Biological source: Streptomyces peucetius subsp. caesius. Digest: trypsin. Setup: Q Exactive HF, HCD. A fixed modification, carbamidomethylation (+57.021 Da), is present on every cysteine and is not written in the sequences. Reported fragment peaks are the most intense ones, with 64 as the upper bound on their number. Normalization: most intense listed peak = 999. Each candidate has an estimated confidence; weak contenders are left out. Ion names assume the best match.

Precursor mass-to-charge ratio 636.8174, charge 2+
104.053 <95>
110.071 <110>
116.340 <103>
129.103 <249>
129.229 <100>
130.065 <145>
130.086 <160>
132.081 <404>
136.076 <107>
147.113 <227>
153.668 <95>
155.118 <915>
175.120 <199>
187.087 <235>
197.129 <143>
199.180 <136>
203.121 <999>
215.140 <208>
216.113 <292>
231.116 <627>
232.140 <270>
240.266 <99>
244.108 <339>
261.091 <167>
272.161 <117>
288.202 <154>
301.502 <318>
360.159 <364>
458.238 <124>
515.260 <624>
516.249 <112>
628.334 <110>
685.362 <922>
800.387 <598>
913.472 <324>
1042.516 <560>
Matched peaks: y1 +R (175.120), y2 +G (232.140), y4 +PE (458.238), y5 +G (515.260), y6 +L (628.334), y7 +G (685.362), y8 +D (800.387), y9 +I (913.472), y10 +E (1042.516), b2 +VM (231.116), b3 +E (360.159), a2 (203.121), int. ME (261.091), imm(M) (104.053)
Match: VMEIDGLGPEGR (99%)
Molecular formula: C53H89N15O19S
Calculated monoisotopic mass: 1271.6180 Da
Matched intensity: 56%
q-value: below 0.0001
Order taken from the database: V1-M2, P9-E10